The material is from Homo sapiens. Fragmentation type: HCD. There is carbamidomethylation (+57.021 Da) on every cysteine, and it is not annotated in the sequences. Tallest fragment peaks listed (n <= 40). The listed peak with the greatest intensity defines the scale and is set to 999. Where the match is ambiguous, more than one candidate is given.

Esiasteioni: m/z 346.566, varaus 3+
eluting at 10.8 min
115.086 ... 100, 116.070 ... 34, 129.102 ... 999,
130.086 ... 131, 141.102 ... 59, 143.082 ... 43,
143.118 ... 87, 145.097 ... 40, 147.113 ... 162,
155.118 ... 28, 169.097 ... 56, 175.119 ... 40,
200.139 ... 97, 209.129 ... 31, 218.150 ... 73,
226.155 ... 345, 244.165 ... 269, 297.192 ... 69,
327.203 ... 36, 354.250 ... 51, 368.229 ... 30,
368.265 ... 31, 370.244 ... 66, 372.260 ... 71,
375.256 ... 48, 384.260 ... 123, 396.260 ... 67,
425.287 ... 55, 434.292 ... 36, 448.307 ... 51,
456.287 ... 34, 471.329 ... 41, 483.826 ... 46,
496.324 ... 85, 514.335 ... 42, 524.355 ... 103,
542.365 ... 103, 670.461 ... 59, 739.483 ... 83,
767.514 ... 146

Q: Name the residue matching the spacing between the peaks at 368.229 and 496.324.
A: Subtraction gives 128.095, which matches the residue mass of lysine (K) (128.095).

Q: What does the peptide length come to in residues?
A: 10 residues.

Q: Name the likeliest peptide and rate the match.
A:
- AAKPKVAKPK - secure

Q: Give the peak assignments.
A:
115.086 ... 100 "a2", 116.070 ... 34 "n/a", 129.102 ... 999 "y1-H2O",
130.086 ... 131 "y1-NH3", 141.102 ... 59 "n/a", 143.082 ... 43 "b2",
143.118 ... 87 "n/a", 145.097 ... 40 "n/a", 147.113 ... 162 "y1",
155.118 ... 28 "n/a", 169.097 ... 56 "n/a", 175.119 ... 40 "n/a",
200.139 ... 97 "n/a", 209.129 ... 31 "n/a", 218.150 ... 73 "n/a",
226.155 ... 345 "y2-H2O", 244.165 ... 269 "y2", 297.192 ... 69 "internal AKP",
327.203 ... 36 "n/a", 354.250 ... 51 "y3-H2O", 368.229 ... 30 "b4",
368.265 ... 31 "n/a", 370.244 ... 66 "n/a", 372.260 ... 71 "y3",
375.256 ... 48 "n/a", 384.260 ... 123 "y7^2+", 396.260 ... 67 "internal PKVA",
425.287 ... 55 "y4-H2O", 434.292 ... 36 "n/a", 448.307 ... 51 "y8^2+",
456.287 ... 34 "n/a", 471.329 ... 41 "n/a", 483.826 ... 46 "y9^2+",
496.324 ... 85 "b5", 514.335 ... 42 "n/a", 524.355 ... 103 "internal PKVAK",
542.365 ... 103 "y5", 670.461 ... 59 "y6", 739.483 ... 83 "n/a",
767.514 ... 146 "y7"

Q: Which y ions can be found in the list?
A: y1, y2, y3, y5, y6, y7, y8 and y9.